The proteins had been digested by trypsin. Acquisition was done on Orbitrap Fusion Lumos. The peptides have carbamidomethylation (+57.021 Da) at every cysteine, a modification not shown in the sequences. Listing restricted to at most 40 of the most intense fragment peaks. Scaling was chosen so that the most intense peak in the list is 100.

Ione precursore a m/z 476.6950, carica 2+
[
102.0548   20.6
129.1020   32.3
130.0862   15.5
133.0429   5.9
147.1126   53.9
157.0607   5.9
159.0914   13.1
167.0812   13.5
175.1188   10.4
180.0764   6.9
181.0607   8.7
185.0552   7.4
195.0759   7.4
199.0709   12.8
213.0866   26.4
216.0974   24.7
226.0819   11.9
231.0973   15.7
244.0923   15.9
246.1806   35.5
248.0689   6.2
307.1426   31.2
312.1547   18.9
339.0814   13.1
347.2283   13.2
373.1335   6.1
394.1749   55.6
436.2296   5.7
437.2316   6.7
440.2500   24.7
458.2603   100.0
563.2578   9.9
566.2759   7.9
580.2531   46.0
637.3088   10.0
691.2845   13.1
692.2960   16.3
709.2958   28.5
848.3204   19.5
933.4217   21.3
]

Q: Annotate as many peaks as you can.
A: {"y1": 147.1126, "y2": 307.1426, "y3": 394.1749, "y4": 580.2531, "y5": 709.2958, "b2": 244.0923, "b3": 373.1335, "y1-H2O": 129.1020, "y1-NH3": 130.0862, "y5-H2O": 691.2845, "b2-H2O": 226.0819, "a2": 216.0974, "E immonium": 102.0548, "C(cam) immonium": 133.0429, "W immonium": 159.0914}

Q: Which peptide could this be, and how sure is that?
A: NEEWSCK 99%

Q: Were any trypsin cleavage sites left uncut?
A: The peptide contains none.